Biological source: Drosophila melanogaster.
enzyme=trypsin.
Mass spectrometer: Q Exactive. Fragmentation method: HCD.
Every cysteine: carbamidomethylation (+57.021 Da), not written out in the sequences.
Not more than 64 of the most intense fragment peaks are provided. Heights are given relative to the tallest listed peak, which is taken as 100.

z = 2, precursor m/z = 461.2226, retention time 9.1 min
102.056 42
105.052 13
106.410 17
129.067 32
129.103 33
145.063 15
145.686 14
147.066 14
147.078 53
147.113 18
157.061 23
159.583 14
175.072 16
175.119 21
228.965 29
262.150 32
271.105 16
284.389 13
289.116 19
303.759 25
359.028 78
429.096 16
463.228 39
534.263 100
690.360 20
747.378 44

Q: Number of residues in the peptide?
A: It contains 10 residues.

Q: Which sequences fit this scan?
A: SSGGVASNSR
Match confidence: confident, 99%
Other possibilities: nothing close

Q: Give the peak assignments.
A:
175.119 y1
262.150 y2
463.228 y4
534.263 y5
690.360 y7
747.378 y8
175.072 b2
289.116 b4
157.061 b2-H2O
271.105 b4-H2O
147.078 a2
145.063 internal SG

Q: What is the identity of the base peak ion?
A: The ion observed at m/z 534.263 is y5. It represents the last 5 residues (ASNSR), charge 1+.

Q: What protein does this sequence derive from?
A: Ubiquitin-like modifier-activating enzyme 5 (Uba5, Q9VYY3), residues 25 to 34.

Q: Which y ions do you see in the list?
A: y1, y2, y4, y5, y7 and y8.